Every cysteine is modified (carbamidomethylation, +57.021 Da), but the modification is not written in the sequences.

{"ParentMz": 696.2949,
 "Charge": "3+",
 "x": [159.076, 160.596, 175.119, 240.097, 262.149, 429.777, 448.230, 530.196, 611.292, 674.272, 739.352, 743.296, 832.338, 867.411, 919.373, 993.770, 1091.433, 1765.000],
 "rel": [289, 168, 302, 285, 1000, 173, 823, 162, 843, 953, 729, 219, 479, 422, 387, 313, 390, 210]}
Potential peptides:
1. RSGEEDSASGDEQQYWSR, confident
Elemental formula: C84H123N27O36
Mass error: +0.2 ppm
Explained intensity: 79%
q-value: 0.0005
From protein: La-related protein 1 (larp-1, D5MCN2)
Taxon: Caenorhabditis elegans
Neutral mass: 2085.863 Da
Matched peaks: 159.076: int SA | 175.119: y(1) | 262.149: y(2) | 448.230: y(3) | 611.292: y(4) | 674.272: b(6) | 739.352: y(5) | 743.296: b(7)-H2O | 832.338: b(8) | 867.411: y(6) | 919.373: b(9)

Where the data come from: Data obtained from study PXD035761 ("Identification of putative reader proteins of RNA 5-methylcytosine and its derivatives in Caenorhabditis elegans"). Taxon: Caenorhabditis elegans. The sample: material: whole worm lysate, RNA bait pulldown; time: gravid adult; medium: NGM plates with E. coli HB101. The proteins underwent trypsin digestion. Instrument = Q Exactive. Charge deconvolution was applied to those fragments whose charge was readable.